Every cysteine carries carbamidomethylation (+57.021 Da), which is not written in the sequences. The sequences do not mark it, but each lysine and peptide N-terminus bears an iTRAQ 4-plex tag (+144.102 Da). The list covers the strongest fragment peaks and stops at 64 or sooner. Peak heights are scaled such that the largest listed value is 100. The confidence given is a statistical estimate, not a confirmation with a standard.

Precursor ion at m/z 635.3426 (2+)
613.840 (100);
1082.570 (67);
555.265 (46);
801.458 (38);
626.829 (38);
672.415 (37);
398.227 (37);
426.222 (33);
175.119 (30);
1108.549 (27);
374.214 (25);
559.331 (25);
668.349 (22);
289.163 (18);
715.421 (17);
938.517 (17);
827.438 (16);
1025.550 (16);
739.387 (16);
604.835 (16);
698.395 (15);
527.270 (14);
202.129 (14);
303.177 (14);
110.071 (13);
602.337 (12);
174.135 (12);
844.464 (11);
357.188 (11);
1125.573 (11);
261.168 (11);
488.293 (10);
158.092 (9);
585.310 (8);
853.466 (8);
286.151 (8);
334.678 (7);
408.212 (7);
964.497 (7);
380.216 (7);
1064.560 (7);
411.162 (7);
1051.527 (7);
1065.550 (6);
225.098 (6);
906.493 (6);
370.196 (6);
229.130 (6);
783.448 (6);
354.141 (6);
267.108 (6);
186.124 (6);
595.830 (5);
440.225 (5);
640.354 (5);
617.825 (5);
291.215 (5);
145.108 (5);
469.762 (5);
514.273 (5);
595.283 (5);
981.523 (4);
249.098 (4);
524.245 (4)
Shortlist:
  GSHELAR[Deamidated]AGAR (90%)
Modifications: citrullination on R7; Calculated mass: 1268.6707 Da; Mass error: -0.1 ppm; Intensity explained: 55%; Cleavages seen: 9 of 10; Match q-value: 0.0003; Precursor neutral mass: 1268.671 Da; Stretches of unproven order: G9-A10
Peak labels: 110.07 [immonium H], 145.11 [whole tag], 158.09 [y1-17], 174.14 [a1], 175.12 [y1], 202.13 [b1], 225.10 [SH internal], 229.13 [y2-17], 249.10 [HE-18 internal], 261.17 [a2], 267.11 [HE internal], 286.15 [y3-17], 289.16 [b2], 303.18 [y3], 334.68 [b5(2+)], 354.14 [SHE internal], 357.19 [y4-17], 370.20 [b6(2+)], 374.21 [y4], 398.23 [a3], 408.21 [b3-18], 426.22 [b3], 440.23 [b7-17(2+)], 514.27 [y5-17], 527.27 [a4], 555.27 [b4], 585.31 [y6-17], 602.34 [y6], 626.83 [precursor-17(2+)], 640.35 [a5], 668.35 [b5], 698.40 [y7-17], 715.42 [y7], 739.39 [b6], 827.44 [y8-17], 844.46 [y8], 964.50 [y9-17], 981.52 [y9], 1051.53 [y10-17]

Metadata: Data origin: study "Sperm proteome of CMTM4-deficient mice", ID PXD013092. Sample from Mus musculus. Experimental condition: material: sperm; itraq mix: Cmtm4 knockout and wild type. The digestion used trypsin. Note that the instrument was Q Exactive.